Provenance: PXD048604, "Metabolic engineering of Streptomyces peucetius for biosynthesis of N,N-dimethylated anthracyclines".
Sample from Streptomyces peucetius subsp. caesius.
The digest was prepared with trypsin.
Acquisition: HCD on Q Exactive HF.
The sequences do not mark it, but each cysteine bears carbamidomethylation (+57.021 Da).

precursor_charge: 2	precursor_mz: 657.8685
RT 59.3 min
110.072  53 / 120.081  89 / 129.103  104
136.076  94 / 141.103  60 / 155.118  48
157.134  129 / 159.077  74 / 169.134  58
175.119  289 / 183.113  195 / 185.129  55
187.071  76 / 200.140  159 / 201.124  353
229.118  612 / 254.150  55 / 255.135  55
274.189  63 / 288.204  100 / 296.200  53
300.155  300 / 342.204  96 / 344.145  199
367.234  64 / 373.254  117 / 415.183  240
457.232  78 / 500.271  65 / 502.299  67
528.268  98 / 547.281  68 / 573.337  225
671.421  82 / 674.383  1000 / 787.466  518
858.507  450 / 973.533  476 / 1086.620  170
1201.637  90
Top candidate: LDLDAITAEVVR
Match probability: 0.99
Other possibilities: none found
Modified residues: none; Share of listed intensity explained: 81%; Cleavages seen: 11 of 11; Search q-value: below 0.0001; From protein: Precorrin-4 C(11)-methyltransferase (cobM, A0ABY6I4G3); Organism: Streptomyces peucetius; Neutral mass: 1313.722 Da; Order not fixed by the main ion series: none
Peak labels:
110.072  53 = ? / 120.081  89 = ? / 129.103  104 = ?
136.076  94 = ? / 141.103  60 = ? / 155.118  48 = ?
157.134  129 = int. AI-CO / 159.077  74 = int. DA-CO / 169.134  58 = ?
175.119  289 = y1 / 183.113  195 = ? / 185.129  55 = int. AI
187.071  76 = int. DA / 200.140  159 = ? / 201.124  353 = a2
229.118  612 = b2 / 254.150  55 = ? / 255.135  55 = ?
274.189  63 = y2 / 288.204  100 = ? / 296.200  53 = ?
300.155  300 = int. LDA / 342.204  96 = b3 / 344.145  199 = int. DLD
367.234  64 = ? / 373.254  117 = y3 / 415.183  240 = int. DLDA
457.232  78 = b4 / 500.271  65 = a5 / 502.299  67 = y4
528.268  98 = b5 / 547.281  68 = ? / 573.337  225 = y5
671.421  82 = ? / 674.383  1000 = y6 / 787.466  518 = y7
858.507  450 = y8 / 973.533  476 = y9 / 1086.620  170 = y10
1201.637  90 = y11